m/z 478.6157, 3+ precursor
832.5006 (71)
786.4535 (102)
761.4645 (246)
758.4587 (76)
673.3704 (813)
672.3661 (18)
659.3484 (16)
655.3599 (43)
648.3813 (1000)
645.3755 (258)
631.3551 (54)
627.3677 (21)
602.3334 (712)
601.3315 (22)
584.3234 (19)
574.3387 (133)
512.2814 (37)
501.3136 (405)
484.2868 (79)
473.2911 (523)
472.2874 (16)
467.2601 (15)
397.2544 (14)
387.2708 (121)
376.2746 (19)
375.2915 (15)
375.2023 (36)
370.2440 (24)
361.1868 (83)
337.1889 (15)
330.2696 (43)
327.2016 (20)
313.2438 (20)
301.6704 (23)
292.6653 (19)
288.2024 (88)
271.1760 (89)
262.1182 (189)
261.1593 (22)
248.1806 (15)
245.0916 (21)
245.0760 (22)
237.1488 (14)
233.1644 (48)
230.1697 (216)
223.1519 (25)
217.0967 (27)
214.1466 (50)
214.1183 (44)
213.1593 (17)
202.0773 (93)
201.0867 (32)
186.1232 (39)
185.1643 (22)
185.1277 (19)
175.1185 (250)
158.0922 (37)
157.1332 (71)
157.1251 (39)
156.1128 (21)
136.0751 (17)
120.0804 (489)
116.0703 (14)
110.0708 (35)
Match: K(tmt)DEAIFNVLR (confidence 98%)
Modified residues: a TMT 6/10/11-plex tag on K1
Molecular formula: C62[13C]4H109N16[15N]O18
Calculated monoisotopic mass: 1432.8241 Da
Cleavages seen: 8 of 9
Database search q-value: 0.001
Neutral mass: 1432.825 Da
Order taken from the database: K1-D2
Peaks accounted for: imm(F) at 120.0804; int(AI-CO) at 157.1332; y1-NH3+ at 158.0922; y1+ at 175.1185; int(AI) at 185.1277; int(VL-CO) at 185.1643; int(NV-CO) at 186.1232; int(EA) at 201.0867; int(VL) at 213.1593; int(NV) at 214.1183; intact tag at 230.1697; int(IF-CO) at 233.1644; b2++ at 237.1488; int(DE) at 245.0760; int(IF) at 261.1593; int(FN) at 262.1182; y2-NH3+ at 271.1760; y2+ at 288.2024; b3-H2O++ at 292.6653; b3++ at 301.6704; int(NVL) at 327.2016; a1+ at 330.2696; b4++ at 337.1889; int(FNV) at 361.1868; y3-NH3+ at 370.2440; int(IFN) at 375.2023; y3+ at 387.2708; b6++ at 467.2601; b2+ at 473.2911; y4-NH3+ at 484.2868; y4+ at 501.3136; a3+ at 574.3387; b3-H2O+ at 584.3234; b3+ at 602.3334; y5-NH3+ at 631.3551; a4+ at 645.3755; y5+ at 648.3813; b4-H2O+ at 655.3599; b4+ at 673.3704; a5+ at 758.4587; y6+ at 761.4645; b5+ at 786.4535; y7+ at 832.5006

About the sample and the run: Organism of origin: Chryseobacterium sp. P567. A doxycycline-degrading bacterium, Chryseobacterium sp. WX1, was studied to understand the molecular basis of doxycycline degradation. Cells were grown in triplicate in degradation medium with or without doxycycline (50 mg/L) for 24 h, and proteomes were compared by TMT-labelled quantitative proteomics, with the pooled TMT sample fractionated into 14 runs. Sample conditions: strain: WX1; material: cells; time: 24 h; medium: doxycycline degradation medium. The peptides result from digestion with trypsin. Instrument: Orbitrap Exploris 480, HCD.